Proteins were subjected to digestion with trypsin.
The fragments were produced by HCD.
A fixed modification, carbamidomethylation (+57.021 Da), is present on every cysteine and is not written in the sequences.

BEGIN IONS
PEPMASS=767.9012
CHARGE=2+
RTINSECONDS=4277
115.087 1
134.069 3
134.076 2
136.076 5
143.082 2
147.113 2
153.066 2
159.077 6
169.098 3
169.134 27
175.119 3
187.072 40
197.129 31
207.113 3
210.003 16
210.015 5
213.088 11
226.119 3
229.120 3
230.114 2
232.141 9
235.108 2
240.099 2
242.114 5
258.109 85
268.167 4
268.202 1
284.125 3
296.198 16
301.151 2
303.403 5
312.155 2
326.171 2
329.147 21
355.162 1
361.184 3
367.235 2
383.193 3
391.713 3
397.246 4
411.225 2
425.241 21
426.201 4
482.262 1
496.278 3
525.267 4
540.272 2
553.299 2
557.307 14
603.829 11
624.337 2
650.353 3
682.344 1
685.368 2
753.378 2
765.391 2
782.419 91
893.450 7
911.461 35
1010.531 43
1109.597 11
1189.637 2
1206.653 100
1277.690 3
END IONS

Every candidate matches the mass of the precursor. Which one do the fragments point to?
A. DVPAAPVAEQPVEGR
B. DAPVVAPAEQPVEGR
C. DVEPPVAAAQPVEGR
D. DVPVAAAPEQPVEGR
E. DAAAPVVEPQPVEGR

Best fit: E
Totals of matched b and y ions: 8 for A, 11 for B, 5 for C, 11 for D and 20 for E.

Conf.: 99%
Ion assignments: 115.087 int. AA-CO, 143.082 int. AA, 159.077 a2, 169.098 int. AP, 169.134 int. PV-CO, 175.119 y1, 187.072 b2, 197.129 int. PV, 226.119 int. PQ, 229.120 int. VE, 230.114 a3, 232.141 y2, 240.099 b3-H2O, 258.109 b3, 268.167 int. APV, 296.198 int. PVV, 301.151 a4, 326.171 int. VEP, 329.147 b4, 355.162 int. EPQ, 361.184 y3, 367.235 int. APVV, 383.193 int. PVEG, 391.713 y7++, 425.241 int. PVVE, 426.201 b5, 525.267 b6, 557.307 y5, 603.829 y11++, 624.337 b7, 650.353 int. PVVEPQ, 685.368 y6, 753.378 b8, 765.391 y7-NH3, 782.419 y7, 893.450 y8-H2O, 911.461 y8, 1010.531 y9, 1109.597 y10, 1206.653 y11, 1277.690 y12